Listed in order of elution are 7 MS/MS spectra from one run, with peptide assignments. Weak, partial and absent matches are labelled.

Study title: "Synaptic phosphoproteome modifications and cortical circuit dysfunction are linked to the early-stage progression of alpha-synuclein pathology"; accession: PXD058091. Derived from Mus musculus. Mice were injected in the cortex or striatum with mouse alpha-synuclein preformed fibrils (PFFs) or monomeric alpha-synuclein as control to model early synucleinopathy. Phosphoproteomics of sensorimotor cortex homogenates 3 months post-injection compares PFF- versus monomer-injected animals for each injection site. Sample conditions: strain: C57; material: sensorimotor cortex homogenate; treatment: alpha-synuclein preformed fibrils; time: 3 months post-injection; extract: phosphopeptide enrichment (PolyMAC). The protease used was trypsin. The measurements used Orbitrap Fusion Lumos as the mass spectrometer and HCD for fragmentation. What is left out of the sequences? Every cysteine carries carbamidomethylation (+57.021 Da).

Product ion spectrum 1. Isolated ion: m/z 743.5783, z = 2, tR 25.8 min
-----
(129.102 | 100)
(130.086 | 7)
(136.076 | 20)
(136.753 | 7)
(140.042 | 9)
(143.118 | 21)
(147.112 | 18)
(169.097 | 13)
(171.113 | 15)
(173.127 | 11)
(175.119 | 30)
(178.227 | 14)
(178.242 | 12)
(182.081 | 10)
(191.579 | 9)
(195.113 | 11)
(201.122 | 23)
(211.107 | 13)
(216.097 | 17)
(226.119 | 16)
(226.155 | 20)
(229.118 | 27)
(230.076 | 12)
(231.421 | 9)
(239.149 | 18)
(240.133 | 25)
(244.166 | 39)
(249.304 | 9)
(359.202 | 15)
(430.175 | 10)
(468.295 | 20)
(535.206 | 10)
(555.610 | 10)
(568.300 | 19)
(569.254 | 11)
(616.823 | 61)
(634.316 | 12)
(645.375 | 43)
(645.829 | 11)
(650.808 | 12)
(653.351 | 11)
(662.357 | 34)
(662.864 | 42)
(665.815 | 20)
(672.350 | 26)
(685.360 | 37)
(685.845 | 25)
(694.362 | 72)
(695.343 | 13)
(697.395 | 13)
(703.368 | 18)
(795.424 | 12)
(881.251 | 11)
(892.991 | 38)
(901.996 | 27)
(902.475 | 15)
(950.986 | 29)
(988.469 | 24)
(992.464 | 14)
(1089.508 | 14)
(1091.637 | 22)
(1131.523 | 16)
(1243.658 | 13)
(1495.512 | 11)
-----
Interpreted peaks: no ion series assigned
ID: not identified
Observed mass: 1485.142 Da

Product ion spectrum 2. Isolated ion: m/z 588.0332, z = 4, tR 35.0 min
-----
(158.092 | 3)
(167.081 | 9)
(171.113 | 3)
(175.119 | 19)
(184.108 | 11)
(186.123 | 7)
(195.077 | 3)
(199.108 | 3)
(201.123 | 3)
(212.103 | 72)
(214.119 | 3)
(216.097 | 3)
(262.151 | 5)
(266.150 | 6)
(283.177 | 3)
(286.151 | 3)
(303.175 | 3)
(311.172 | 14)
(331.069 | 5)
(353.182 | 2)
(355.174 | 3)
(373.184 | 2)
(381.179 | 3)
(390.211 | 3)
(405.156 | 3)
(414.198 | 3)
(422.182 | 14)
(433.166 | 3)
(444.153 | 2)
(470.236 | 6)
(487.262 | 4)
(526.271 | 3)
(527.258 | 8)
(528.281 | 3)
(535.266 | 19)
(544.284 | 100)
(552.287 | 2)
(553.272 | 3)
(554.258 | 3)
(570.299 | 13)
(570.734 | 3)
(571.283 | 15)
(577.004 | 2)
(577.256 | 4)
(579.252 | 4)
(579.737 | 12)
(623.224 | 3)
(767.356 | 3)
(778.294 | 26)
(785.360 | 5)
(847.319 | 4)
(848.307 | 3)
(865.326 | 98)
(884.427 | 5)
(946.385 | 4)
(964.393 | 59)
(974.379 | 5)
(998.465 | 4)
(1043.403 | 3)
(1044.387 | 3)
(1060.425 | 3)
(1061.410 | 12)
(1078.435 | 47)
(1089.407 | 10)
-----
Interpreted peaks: no ion series assigned
ID: unidentified
Observed mass: 2348.104 Da

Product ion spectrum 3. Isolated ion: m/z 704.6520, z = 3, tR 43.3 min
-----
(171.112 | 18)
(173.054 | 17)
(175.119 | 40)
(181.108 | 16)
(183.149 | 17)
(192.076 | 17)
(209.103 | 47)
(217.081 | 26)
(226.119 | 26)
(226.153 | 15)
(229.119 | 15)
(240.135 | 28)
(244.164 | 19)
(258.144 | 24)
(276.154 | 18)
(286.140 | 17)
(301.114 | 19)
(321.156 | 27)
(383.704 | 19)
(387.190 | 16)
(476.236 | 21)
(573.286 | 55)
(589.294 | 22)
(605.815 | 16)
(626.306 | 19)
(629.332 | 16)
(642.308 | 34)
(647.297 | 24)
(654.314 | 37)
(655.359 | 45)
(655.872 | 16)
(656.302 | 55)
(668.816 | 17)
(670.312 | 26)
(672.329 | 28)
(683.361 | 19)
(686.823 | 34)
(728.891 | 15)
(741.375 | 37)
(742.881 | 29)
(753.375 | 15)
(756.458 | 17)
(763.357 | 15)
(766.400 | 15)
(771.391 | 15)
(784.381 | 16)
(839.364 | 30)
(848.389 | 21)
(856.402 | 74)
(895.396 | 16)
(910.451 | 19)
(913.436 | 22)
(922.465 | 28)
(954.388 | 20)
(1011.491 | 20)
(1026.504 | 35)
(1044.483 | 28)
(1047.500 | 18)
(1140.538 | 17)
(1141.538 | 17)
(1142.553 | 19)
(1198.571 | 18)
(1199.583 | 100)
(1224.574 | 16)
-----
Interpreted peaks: no ion series assigned
ID: no reliable match
Observed mass: 2110.934 Da

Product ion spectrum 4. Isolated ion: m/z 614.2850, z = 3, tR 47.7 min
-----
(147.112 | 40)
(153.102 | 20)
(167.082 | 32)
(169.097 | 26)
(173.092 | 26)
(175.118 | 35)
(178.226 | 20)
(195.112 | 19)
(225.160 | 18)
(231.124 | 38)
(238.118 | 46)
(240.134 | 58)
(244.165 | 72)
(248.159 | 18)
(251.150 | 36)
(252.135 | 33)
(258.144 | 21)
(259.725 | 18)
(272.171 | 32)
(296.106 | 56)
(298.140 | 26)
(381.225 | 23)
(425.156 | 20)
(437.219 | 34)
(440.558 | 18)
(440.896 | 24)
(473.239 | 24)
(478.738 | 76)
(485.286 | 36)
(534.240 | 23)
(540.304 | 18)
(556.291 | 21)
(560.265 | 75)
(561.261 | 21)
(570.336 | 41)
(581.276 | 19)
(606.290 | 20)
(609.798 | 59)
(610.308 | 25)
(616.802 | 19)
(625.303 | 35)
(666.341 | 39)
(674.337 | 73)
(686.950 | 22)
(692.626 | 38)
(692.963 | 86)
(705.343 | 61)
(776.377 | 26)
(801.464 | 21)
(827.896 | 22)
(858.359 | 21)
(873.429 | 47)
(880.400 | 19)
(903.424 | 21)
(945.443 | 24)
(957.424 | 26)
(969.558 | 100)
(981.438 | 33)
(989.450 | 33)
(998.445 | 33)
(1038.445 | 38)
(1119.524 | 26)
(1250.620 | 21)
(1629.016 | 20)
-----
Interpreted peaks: no ion series assigned
ID: no reliable match
Observed mass: 1839.833 Da

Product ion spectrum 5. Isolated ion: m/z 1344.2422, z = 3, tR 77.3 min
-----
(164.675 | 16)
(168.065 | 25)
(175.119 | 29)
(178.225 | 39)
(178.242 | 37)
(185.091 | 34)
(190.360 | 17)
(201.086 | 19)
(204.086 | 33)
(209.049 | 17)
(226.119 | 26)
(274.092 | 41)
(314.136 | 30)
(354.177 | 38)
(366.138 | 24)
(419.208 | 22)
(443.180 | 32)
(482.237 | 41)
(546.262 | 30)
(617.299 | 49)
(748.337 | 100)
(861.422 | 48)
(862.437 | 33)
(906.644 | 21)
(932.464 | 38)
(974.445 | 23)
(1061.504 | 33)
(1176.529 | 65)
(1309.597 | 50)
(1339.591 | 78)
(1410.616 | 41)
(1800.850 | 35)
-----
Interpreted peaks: no ion series assigned
ID: no reliable match
Observed mass: 4029.705 Da

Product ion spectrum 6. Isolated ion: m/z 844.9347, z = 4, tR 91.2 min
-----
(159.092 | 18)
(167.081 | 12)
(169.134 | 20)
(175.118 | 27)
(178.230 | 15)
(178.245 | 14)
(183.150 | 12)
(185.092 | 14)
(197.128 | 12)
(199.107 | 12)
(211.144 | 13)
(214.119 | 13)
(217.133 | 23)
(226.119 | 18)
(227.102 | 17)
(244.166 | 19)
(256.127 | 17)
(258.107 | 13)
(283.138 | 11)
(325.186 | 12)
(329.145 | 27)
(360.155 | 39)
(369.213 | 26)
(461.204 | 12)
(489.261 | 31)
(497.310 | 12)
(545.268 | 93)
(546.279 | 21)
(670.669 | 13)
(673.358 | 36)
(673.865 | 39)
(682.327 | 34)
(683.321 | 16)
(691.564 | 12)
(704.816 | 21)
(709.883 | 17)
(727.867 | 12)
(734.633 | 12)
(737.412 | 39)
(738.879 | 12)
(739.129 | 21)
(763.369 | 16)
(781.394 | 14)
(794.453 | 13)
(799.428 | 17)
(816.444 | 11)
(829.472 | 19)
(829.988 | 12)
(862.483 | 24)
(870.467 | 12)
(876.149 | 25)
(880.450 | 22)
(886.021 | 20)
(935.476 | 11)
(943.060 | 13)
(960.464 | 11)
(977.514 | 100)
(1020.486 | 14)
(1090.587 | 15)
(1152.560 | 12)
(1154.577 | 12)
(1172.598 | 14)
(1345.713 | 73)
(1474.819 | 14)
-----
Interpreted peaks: no ion series assigned
ID: not identified
Observed mass: 3375.710 Da

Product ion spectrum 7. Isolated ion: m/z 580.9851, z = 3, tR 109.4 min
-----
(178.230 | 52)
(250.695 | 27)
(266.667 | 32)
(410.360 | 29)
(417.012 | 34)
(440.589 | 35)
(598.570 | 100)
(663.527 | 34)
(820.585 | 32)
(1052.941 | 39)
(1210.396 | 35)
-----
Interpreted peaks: no ion series assigned
ID: no reliable match
Observed mass: 1739.933 Da